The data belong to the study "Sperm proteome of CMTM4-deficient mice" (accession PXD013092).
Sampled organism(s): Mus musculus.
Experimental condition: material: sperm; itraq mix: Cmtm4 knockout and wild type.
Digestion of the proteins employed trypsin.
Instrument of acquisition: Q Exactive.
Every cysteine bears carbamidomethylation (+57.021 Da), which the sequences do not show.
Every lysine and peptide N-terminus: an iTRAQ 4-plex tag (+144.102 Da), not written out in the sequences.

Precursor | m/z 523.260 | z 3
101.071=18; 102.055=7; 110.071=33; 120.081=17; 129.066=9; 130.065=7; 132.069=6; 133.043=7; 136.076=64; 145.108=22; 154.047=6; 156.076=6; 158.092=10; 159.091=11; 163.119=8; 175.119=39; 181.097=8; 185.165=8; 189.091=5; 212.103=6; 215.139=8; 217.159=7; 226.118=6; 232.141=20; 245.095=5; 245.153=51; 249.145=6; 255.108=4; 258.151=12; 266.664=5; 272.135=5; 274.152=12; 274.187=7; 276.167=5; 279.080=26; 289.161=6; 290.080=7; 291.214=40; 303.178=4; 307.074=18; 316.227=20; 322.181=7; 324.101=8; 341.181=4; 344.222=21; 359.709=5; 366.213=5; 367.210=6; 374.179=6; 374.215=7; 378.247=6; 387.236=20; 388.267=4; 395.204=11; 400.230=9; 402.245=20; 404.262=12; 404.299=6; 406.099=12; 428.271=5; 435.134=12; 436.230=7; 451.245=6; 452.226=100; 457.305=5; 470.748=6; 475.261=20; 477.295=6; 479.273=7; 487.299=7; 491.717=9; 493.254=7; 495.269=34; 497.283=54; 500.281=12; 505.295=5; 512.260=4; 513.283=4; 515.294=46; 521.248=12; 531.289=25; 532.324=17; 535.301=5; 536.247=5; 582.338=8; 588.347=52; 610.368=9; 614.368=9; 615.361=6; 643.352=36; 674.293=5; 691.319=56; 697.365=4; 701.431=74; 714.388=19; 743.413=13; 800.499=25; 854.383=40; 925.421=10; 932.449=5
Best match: ELQQAYCELNR (0.99)
Elemental formula: C63[13C]3H106N19[15N]O22S | Intensity explained: 35%
Interpreted peaks: 101.071 -> immonium Q; 102.055 -> immonium E; 133.043 -> immonium C(cam); 136.076 -> immonium Y; 145.108 -> intact tag; 158.092 -> y1-NH3; 175.119 -> y1; 272.135 -> y2-NH3; 274.152 -> b1; 289.161 -> y2; 387.236 -> b2; 402.245 -> y3; 487.299 -> a3; 497.283 -> b3-H2O; 513.283 -> y4-H2O; 515.294 -> b3; 531.289 -> y4; 615.361 -> a4; 643.352 -> b4; 674.293 -> y5-NH3; 691.319 -> y5; 697.365 -> b5-NH3; 714.388 -> b5; 854.383 -> y6; 925.421 -> y7